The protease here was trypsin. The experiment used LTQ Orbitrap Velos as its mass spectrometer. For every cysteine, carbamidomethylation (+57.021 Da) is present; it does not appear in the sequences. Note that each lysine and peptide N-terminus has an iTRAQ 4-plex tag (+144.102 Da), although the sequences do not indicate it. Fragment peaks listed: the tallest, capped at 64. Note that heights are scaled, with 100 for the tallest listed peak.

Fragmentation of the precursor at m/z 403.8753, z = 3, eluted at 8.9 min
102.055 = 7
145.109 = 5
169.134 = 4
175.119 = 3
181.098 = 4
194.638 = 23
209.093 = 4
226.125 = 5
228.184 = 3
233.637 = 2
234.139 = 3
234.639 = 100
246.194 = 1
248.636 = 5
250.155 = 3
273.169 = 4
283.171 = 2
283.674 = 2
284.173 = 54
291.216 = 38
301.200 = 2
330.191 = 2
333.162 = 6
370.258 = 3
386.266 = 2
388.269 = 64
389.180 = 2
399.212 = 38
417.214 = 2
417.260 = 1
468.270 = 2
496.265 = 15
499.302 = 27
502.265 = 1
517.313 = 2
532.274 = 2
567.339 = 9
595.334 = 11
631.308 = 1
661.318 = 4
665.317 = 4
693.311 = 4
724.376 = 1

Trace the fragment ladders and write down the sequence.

The precursor at m/z 403.8753 with charge 3+ has a neutral mass of 1208.604 Da.

For the y series, read from the C-terminus and start from water plus a proton (19.018):
y1 291.216: +272.198 = K(+144.10)
y2 388.269: +97.053 = P
y3 517.313: +129.044 = E
How far from the last y ion to MH+? 692.30 = an unassigned stretch

b ladder (N-terminus first), start = proton (1.007):
b1 273.169: +272.162 = Q with the terminal +144.10
b2 330.191: +57.022 = G
b ion 693.311: +363.120 = an unassigned stretch
Last b ion to whole peptide (MH+, less water): 498.29 = an unassigned stretch

Sequence with mass gaps: QG<363.120>EPK.

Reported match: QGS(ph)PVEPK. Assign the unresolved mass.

S(ph)PV weighs 363.120, for the gap of 363.120.
Peptide mass: 1208.605 Da (calculated).

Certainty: 0.99
Fragment ions: 102.055 [imm E], 145.109 [whole tag], 194.638 [y2(2+)], 250.155 [y3-18(2+)], 273.169 [b1], 291.216 [y1], 330.191 [b2], 370.258 [y2-18], 388.269 [y2], 399.212 [b3-98], 496.265 [b4-98], 499.302 [y3-18], 517.313 [y3], 595.334 [b5-98], 665.317 [a5], 693.311 [b5], 724.376 [b6-98]